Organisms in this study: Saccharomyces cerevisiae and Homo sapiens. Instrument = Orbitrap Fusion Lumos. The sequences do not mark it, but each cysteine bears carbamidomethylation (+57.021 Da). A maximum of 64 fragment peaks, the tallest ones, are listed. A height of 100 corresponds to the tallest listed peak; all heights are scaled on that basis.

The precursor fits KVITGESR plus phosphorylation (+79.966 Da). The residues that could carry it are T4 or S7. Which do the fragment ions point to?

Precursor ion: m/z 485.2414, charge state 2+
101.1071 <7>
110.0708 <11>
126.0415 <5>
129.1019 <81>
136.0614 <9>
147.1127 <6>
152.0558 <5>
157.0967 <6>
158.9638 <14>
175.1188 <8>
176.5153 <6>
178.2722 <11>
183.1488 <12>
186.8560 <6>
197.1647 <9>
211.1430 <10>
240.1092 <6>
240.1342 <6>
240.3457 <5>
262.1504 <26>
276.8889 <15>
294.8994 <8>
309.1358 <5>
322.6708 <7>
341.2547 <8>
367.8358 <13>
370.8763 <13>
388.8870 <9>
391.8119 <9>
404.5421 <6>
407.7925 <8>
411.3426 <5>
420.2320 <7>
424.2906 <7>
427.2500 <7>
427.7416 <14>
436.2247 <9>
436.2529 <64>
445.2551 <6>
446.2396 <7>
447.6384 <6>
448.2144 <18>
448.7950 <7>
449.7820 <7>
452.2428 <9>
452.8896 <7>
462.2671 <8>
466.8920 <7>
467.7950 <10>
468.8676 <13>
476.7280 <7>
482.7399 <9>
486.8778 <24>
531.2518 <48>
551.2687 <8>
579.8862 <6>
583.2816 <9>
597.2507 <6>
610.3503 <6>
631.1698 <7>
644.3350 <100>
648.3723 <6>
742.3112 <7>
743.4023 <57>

T4, not S7, is consistent with y2+ at 262.1504 and y4+ at 448.2144. The modified site is T4, giving KVIT[Phospho]GESR.

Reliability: high
Fragment ions: 101.1071 a1+; 175.1188 y1+; 211.1430 b2-NH3+; 262.1504 y2+; 322.6708 y6-H3PO4++; 341.2547 b3+; 424.2906 b4-H3PO4+; 436.2529 precursor-H3PO4++; 448.2144 y4+; 476.7280 precursor-NH3++; 531.2518 y5-H3PO4+; 610.3503 b6-H3PO4+; 644.3350 y6-H3PO4+; 742.3112 y6+; 743.4023 y7-H3PO4+